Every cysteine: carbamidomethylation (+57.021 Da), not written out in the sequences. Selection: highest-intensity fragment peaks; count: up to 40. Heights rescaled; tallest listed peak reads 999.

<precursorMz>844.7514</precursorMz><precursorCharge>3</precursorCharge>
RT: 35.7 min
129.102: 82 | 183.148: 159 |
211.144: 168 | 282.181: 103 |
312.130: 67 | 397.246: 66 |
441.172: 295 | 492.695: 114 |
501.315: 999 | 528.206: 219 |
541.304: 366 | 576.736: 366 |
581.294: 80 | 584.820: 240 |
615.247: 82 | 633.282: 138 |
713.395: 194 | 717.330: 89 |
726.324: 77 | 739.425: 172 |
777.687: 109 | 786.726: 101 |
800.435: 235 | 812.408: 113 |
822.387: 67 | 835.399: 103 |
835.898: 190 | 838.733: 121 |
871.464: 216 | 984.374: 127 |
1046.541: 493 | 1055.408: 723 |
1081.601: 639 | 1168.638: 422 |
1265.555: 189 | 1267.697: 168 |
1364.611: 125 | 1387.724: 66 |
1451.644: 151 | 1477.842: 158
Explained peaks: 129.102 [y1-H2O]; 183.148 [internal-PI-CO]; 211.144 [internal-PI]; 282.181 [internal-API]; 312.130 [b3]; 397.246 [internal-PIVS]; 441.172 [b4]; 492.695 [b9++]; 501.315 [y4]; 528.206 [b10++]; 541.304 [y10++]; 576.736 [b11++]; 581.294 [internal-PLASPD]; 584.820 [y11++]; 615.247 [internal-PMEDAA]; 633.282 [b12++]; 713.395 [y6]; 717.330 [b14-H2O++]; 726.324 [b14++]; 739.425 [y14++]; 786.726 [y22+++]; 800.435 [y7]; 822.387 [b16-H2O++]; 871.464 [y8]; 984.374 [b9]; 1046.541 [y20++]; 1055.408 [b10]; 1081.601 [y10]; 1168.638 [y11]; 1265.555 [b12]; 1267.697 [y12]; 1364.611 [b13]; 1451.644 [b14]; 1477.842 [y14]
Best hit: SSHEPMEDAAPIVSPLASPDPRTK
Est. probability: 0.99
Mods: none; Precursor error: -0.1 ppm; Matched intensity: 92%; Cleavages seen: 13 of 23

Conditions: Sample details: run type: standard. Method used for fragmentation: HCD. Source: synthetic peptides.